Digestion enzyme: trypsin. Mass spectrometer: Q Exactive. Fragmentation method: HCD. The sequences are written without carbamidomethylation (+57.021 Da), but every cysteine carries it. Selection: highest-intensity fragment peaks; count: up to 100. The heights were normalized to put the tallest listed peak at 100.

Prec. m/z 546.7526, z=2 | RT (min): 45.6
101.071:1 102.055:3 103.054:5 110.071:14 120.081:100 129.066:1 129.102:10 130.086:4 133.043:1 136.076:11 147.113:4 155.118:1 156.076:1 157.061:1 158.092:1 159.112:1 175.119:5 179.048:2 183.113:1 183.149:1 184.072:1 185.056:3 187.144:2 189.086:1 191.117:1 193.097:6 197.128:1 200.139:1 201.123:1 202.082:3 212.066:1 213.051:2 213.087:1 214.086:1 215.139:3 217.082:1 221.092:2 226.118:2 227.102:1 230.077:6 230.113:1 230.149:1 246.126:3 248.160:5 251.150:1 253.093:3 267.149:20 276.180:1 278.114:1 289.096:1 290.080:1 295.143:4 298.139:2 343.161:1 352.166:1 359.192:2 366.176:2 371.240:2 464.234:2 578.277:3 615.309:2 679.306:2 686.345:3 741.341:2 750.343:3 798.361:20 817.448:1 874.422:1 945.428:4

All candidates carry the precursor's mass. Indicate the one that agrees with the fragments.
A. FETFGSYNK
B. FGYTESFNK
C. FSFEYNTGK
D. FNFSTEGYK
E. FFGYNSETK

E - FFGYNSETK.

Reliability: 0.99
Peaks accounted for: 147.11 is y1 | 248.16 is y2 | 464.23 is y4 | 578.28 is y5 | 741.34 is y6 | 798.36 is y7 | 945.43 is y8 | 295.14 is b2 | 352.17 is b3 | 129.10 is y1-H2O | 130.09 is y1-NH3 | 230.15 is y2-H2O | 359.19 is y3-H2O | 267.15 is a2 | 184.07 is internal-NS-H2O | 189.09 is internal-SE-CO | 193.10 is internal-GY-CO | 202.08 is internal-NS | 217.08 is internal-SE | 221.09 is internal-GY | 278.11 is internal-YN | 102.06 is imm. E | 120.08 is imm. F | 136.08 is imm. Y